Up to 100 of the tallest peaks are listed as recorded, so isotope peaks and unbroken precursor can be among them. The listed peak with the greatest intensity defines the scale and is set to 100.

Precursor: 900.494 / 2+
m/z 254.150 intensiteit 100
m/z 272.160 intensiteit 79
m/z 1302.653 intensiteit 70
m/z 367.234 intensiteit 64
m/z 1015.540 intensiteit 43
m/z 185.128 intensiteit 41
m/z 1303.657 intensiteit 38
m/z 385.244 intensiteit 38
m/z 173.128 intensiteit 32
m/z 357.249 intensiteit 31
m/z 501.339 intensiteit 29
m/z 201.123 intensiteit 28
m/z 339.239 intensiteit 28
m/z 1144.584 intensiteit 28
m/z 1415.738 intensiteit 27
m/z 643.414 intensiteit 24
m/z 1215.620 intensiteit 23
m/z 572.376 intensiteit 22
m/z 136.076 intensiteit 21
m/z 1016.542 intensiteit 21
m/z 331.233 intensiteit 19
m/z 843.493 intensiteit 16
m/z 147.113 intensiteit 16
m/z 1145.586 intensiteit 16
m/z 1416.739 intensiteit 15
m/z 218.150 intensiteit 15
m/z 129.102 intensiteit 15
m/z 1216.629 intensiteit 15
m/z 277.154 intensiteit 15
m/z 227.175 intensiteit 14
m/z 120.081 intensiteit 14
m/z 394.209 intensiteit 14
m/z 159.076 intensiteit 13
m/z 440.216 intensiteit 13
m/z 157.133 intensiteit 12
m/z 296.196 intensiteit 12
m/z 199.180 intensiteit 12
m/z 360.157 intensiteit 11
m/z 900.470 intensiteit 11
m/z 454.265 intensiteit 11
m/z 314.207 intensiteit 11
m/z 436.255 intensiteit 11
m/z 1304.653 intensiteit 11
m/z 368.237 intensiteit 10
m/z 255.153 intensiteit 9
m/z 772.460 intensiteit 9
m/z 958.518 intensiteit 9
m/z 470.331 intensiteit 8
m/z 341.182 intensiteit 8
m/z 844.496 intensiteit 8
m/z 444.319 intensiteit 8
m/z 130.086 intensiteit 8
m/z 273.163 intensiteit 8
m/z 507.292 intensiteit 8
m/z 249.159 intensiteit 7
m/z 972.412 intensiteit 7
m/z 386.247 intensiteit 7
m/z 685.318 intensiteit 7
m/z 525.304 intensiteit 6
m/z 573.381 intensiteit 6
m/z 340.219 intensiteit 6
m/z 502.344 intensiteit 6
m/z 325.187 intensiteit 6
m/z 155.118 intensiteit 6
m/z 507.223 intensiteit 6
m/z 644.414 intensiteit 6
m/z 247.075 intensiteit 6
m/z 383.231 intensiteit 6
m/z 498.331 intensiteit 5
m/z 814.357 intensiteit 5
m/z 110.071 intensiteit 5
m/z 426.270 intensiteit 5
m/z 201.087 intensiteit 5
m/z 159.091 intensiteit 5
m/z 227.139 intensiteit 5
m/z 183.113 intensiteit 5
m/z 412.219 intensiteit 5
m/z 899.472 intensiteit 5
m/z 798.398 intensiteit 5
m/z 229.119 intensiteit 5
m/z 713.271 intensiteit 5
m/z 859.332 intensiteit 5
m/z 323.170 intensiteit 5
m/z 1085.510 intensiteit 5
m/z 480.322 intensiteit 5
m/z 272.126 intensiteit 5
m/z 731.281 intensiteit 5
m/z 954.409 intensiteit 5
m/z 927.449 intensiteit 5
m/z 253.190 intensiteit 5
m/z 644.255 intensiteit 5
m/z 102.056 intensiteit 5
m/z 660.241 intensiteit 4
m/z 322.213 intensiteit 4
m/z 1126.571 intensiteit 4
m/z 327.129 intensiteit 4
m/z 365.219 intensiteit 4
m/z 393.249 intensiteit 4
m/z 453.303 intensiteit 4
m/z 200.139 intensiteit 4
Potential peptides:
1) LASIISAEGDAEAAGLLAK: secure, 99%
Molecular formula: C78H134N20O28
Calculated mass: 1798.9676 Da
Bonds covered: 17 of 18
Ions assigned:
b3-H2O+: 254.150
b3+: 272.160
y14+: 1302.653
b4-H2O+: 367.234
y11+: 1015.540
b2+: 185.128
y14+ iso1: 1303.657
b4+: 385.244
a4+: 357.249
y5+: 501.339
y2-NH3+: 201.123
y12+: 1144.584
y15+: 1415.738
y7+: 643.414
y13+: 1215.620
y6+: 572.376
y11+ iso1: 1016.542
y3+: 331.233
y9+: 843.493
y1+: 147.113
y12+ iso1: 1145.586
y15+ iso1: 1416.739
y2+: 218.150
y1-H2O+: 129.102
y13+ iso1: 1216.629
II internal: 227.175
AS internal: 159.076
a2+: 157.133
II-CO internal: 199.180
y3-NH3+: 314.207
y14+ iso2: 1304.653
b4-H2O+ iso1: 368.237
b3-H2O+ iso1: 255.153
y8+: 772.460
y10+: 958.518
a5+: 470.331
y9+ iso1: 844.496
y4+: 444.319
y1-NH3+: 130.086
b3+ iso1: 273.163
b4+ iso1: 386.247
y6+ iso1: 573.381
y5+ iso1: 502.344
y7+ iso1: 644.414
b5+: 498.331
AE internal: 201.087
b5-H2O+: 480.322
AEA internal: 272.126
immonium E: 102.056
y12-H2O+: 1126.571
y2-H2O+: 200.139

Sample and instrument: Source organism: Drosophila melanogaster. Proteolytic enzyme: trypsin. Spectra were recorded on Q Exactive using HCD fragmentation.